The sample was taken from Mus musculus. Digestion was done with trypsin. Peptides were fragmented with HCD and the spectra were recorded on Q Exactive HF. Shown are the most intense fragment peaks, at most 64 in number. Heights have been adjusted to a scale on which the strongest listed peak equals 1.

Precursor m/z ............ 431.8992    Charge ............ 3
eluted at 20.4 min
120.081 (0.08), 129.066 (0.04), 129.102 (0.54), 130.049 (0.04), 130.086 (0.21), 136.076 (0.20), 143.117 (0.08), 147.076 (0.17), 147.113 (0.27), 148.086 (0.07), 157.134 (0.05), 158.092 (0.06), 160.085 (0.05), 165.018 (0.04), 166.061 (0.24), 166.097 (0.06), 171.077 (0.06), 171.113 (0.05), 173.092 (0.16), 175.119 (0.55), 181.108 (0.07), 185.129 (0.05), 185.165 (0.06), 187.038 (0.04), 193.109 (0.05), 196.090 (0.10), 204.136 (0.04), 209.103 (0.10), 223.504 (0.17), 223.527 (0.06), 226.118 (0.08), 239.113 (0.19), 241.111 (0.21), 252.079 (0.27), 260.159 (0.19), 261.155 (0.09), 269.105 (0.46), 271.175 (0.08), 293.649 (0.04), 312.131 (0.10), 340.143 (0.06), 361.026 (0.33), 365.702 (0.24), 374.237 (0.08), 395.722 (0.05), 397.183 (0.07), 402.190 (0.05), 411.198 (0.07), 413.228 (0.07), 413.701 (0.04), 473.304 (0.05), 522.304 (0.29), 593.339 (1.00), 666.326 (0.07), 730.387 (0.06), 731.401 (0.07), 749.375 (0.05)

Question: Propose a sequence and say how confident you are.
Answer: HTSALSSHVLNK, probability 0.99

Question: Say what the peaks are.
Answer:
  147.113 y1
  261.155 y2
  374.237 y3
  473.304 y4
  239.113 b2
  397.183 b4
  411.198 b8^2
  129.102 y1-H2O
  130.086 y1-NH3
  593.339 y5-NH3
  402.190 b8-H2O^2
  312.131 SSH internal

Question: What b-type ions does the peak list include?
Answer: b2, b4 and b8.

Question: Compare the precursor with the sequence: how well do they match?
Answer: With a calculated m/z of 431.9018, the error comes to -6.1 ppm.

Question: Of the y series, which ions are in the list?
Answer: y1, y2, y3 and y4.

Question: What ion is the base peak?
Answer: It is y5-NH3 at m/z 593.339: the last 5 residues (HVLNK), charge 1+ after loss of ammonia.